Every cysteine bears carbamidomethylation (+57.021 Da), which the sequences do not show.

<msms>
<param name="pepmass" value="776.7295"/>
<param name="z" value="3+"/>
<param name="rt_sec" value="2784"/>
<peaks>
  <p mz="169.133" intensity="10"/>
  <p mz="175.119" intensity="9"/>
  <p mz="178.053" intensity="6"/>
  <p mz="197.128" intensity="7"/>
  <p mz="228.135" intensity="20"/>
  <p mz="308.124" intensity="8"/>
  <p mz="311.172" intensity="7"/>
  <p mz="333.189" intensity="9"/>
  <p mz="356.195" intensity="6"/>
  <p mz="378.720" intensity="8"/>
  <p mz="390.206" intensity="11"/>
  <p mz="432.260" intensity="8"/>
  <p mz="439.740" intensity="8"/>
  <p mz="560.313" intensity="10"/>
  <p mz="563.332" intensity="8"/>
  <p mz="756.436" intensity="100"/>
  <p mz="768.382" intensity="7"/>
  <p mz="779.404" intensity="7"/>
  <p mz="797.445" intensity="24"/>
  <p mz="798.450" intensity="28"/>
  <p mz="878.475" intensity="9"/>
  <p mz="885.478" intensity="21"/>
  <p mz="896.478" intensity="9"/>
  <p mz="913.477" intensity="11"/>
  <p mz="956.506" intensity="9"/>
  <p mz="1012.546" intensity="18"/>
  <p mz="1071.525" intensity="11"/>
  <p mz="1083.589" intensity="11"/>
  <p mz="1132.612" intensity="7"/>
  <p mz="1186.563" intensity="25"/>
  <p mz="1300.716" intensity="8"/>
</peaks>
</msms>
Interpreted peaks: 175.119 -> y1 +R; 333.189 -> y3 +SA; 432.260 -> y4 +V; 560.313 -> y5 +Q; 756.436 -> y7 +PV; 378.720 -> y7^2; 885.478 -> y8 +E; 956.506 -> y9 +A; 1071.525 -> y10 +D; 1186.563 -> y11 +D; 228.135 -> b2 +VQ; 896.478 -> b10; 779.404 -> b9-H2O; 878.475 -> b10-H2O; 169.133 -> internal PV-CO; 197.128 -> internal PV; 311.172 -> internal PAAA
First choice: VQGTPAAATVFVDDAEPVQVSAR
P(correct): 0.99
Theoretical neutral mass: 2327.1757 Da
Mass error: -3.9 ppm
Bond coverage: 11 of 22
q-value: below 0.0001
Protein: Biotin-dependent 3-methylcrotonyl-coenzyme A carboxylase alpha1 subunit (RAM_40715, A0A9R0P5G7)
Organism: Amycolatopsis mediterranei
Measured neutral mass: 2327.167 Da
Order not shown by the fragments: V1-Q2, G3-V10, F11-V12, P17-V18, S21-A22

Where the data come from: The sample under study is from Amycolatopsis mediterranei S699. Recorded for this sample: material: cells. The protease used was trypsin. The spectra were recorded on Q Exactive.